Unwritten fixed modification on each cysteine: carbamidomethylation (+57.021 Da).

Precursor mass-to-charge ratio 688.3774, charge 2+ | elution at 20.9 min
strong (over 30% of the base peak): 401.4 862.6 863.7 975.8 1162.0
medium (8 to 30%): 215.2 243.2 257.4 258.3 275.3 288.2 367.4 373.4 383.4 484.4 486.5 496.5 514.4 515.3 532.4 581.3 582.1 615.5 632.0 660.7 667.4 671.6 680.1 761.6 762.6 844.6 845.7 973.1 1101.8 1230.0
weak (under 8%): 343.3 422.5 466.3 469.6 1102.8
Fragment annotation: y2 (275.3), y4 (532.4), y5 (660.7), y6 (761.6), y7 (862.6), y8 (975.8), y10 (1162.0), y11++ (632.0), b2 (215.2), b4 (401.4), b5 (514.4), b6 (615.5), b8 (844.6), b10 (1101.8), b11 (1230.0), y2-H2O (257.4), y2-NH3 (258.3), y4-NH3 (515.3), b4-H2O (383.4), b5-H2O (496.5), a4 (373.4), a5 (486.5), y6 isotope (762.6), y7 isotope (863.7), b10 isotope (1102.8)
Sequences that fit:
1) ITGEITTKQEQK, 99%
PTMs: none
Chemical formula: C58H102N16O22
Calculated mass: 1374.7355 Da
Precursor error: +3.5 ppm
Matched intensity: 78%
Source protein: Titin (Ttn, A2ASS6)
Protein's organism: Mus musculus
Order taken from the database: G3-E4, Q9-E10

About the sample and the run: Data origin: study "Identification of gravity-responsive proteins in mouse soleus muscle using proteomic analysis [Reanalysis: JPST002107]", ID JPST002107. The sample analysed here came from Mus musculus. The digestion used trypsin. The instrument was LTQ Orbitrap Elite, and the fragmentation method was CID. MS2 resolution: low (0.5 m/z tolerance).